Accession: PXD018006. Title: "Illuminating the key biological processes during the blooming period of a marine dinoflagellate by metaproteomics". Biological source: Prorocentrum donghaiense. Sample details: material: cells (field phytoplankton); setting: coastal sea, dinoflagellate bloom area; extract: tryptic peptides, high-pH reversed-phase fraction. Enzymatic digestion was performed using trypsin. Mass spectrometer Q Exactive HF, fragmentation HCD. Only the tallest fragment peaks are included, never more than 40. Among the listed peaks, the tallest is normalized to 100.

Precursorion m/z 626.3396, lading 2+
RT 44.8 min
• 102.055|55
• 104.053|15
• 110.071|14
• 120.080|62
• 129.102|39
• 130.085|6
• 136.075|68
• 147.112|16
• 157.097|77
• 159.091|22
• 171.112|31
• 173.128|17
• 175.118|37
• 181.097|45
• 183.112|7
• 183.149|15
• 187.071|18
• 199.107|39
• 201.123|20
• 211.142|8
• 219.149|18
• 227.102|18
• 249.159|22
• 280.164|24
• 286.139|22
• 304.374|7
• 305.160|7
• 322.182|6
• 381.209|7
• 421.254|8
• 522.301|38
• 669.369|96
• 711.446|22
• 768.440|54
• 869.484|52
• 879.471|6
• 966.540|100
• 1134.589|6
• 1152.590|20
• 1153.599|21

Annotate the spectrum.
175.118 (y1 +R) | 322.182 (y2 +F) | 421.254 (y3 +V) | 522.301 (y4 +T) | 669.369 (y5 +F) | 768.440 (y6 +V) | 869.484 (y7 +T) | 966.540 (y8 +P) | 1152.590 (y10 +GE) | 157.097 (b2 +VG) | 286.139 (b3 +E) | 305.160 (y2-NH3) | 1134.589 (y10-H2O) | 129.102 (a2) | 171.112 (int(PT-CO)) | 173.128 (int(TV-CO)) | 181.097 (int(PT-H2O)) | 183.112 (int(TV-H2O)) | 187.071 (int(GE)) | 199.107 (int(PT)) | 201.123 (int(TV)) | 227.102 (int(EP)) | 102.055 (immonium E) | 120.080 (immonium F) | 1153.599 (y10 13C)

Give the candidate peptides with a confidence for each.
VGEPTVFTVFR [99%]

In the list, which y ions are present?
y1, y2, y3, y4, y5, y6, y7, y8 and y10.

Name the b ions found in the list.
b2 and b3.

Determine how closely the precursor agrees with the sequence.
Calculated m/z 626.3402 implies an error of -1.0 ppm.